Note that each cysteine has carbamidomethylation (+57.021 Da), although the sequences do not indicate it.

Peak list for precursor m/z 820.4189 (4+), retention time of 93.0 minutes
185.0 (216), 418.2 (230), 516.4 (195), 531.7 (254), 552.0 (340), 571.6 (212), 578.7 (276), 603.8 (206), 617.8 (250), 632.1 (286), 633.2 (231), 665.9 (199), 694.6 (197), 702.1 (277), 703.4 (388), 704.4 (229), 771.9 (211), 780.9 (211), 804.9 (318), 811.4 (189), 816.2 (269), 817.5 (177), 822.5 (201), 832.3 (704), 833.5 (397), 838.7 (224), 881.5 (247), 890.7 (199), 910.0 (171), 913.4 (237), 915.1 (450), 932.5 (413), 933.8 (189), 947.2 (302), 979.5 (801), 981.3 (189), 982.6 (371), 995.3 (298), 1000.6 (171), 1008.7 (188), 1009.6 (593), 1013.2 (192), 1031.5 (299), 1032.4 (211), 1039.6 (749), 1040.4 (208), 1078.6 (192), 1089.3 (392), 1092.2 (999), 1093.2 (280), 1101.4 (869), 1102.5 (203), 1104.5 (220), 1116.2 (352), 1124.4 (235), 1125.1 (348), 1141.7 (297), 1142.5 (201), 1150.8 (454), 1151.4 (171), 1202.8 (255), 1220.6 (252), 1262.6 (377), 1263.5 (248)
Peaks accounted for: y4 418.2; y7 +ATI 703.4; y8 +E 832.3; y9 +M(ox) 979.5; y10 +V 1078.6; y12 +PS 1262.6; y16^2 890.7; y17^2 +L 947.2; y18^2 +A 982.6; y19^2 +N 1039.6; y20^2 +V 1089.3; y21^2 +A 1124.4; y23^2 +GV 1202.8; b8 932.5; b9 +V 1031.5; b9^2 516.4; b10^2 +A 552.0; b20^2 1101.4; b21^2 +V 1150.8; y16-H2O^2 881.5; b20-H2O^2 1092.2; b21-H2O^2 1141.7; precursor-H2O^4 816.2; y7 13C 704.4; b9 13C 1032.4; y12 13C 1263.5
Potential peptides:
#1 KYIDLLEGVAVNALGHCYPSVM(ox)EATIEAAK (confidence 99%)
Mods: oxidation on M22
Chemical formula: C145H232N36O46S2
Monoisotopic mass: 3277.6363 Da
Mass error: +3.1 ppm
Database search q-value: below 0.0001
Taxon: Filifactor alocis
Neutral mass: 3277.646 Da

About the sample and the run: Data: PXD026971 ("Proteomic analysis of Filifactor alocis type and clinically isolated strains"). organism=Filifactor alocis. Plate-grown cells (FAA, anaerobic, 3 days) suspended in PBS, digested with PreOmics iST kit; nano-LC C18 (EASY-Spray) 110 min gradient, Orbitrap Fusion DDA, HCD ion trap MS/MS; pooled reference sample for Progenesis label-free quantification. Conditions of this sample: material: cells; medium: fastidious anaerobe agar; time: 3 days; extract: tryptic digest (PreOmics iST). Peptides were generated by digestion with trypsin. The fragmentation method was HCD, and the measurements were made on Orbitrap Fusion. Fragment m/z values are accurate only to about 0.5.